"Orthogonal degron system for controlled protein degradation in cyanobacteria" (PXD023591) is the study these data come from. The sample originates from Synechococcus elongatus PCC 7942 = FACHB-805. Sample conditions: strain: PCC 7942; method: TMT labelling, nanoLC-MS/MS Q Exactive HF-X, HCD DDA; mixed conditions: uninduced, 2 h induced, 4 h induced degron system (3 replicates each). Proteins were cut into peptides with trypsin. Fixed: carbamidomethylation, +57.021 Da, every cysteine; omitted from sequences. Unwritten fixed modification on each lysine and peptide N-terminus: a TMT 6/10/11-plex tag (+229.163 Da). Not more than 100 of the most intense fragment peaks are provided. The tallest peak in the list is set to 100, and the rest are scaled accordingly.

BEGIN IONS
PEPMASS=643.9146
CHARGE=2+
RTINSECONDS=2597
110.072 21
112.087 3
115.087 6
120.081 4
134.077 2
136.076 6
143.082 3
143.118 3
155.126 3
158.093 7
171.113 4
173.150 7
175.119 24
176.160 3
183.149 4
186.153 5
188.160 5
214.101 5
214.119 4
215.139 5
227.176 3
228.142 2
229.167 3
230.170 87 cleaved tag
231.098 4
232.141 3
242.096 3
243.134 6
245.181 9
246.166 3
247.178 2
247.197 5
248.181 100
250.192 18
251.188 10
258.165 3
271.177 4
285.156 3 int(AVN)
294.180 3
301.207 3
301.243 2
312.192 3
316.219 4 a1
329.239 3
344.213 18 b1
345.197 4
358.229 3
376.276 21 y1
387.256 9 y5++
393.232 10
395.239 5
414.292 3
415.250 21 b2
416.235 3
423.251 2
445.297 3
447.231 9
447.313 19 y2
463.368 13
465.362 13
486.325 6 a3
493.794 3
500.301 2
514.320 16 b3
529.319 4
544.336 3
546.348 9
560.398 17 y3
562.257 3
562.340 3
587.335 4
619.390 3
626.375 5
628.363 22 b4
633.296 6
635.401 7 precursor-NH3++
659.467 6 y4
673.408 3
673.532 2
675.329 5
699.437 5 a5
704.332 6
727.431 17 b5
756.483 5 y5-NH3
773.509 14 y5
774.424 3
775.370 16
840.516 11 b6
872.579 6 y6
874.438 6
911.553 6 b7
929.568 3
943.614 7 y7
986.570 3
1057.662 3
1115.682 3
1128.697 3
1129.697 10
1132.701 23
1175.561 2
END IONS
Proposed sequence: NAVNVLAK [confident, 99%]
Mods: only the fixed ones
Molecular formula: C52[13C]8H105N13[15N]2O15
Precursor mass error: +1.8 ppm
Explained intensity: 38%
Backbone bonds with an ion: 7 of 7
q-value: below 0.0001
Precursor neutral mass: 1285.815 Da
Order not fixed by the main ion series: none